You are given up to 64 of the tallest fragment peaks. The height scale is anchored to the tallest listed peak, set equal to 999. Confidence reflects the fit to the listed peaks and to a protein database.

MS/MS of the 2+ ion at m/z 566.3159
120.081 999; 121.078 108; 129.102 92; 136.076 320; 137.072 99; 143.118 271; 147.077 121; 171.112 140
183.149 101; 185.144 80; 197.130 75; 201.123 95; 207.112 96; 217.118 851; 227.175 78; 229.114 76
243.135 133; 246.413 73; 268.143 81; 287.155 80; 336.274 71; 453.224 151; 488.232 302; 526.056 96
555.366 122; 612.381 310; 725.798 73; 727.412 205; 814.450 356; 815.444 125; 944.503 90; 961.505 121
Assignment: GLFSDGPVAIR, firm
Modifications: none; Monoisotopic mass: 1130.6084 Da; Mass error: +7.8 ppm; Share of listed intensity explained: 43%; Protein match: 3-phosphoshikimate 1-carboxyvinyltransferase (LOC112273460, A0A7I4BZZ3); Measured neutral mass: 1130.617 Da; Termini: one end was not made by the enzyme; Order taken from the database: G1-L2, P7-R11
Peak labels:
- 555.366: y5
- 612.381: y6
- 727.412: y7
- 814.450: y8
- 961.505: y9
- 171.112: b2
- 143.118: a2
- 197.130: internal PV
- 120.081: F immonium

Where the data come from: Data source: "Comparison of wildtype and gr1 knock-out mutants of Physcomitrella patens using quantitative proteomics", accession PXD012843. Material from Physcomitrium patens was analysed. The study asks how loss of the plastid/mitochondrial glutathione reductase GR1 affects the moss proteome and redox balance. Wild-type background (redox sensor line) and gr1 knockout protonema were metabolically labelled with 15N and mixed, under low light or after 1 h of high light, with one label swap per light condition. Conditions of this sample: material: protonema; treatment: high light; time: 1 h; mixed genotypes: wild type background (plastid roGFP2 sensor line) and gr1 knockout. Proteins were digested with trypsin. The instrument was Q Exactive, and the fragmentation method was HCD.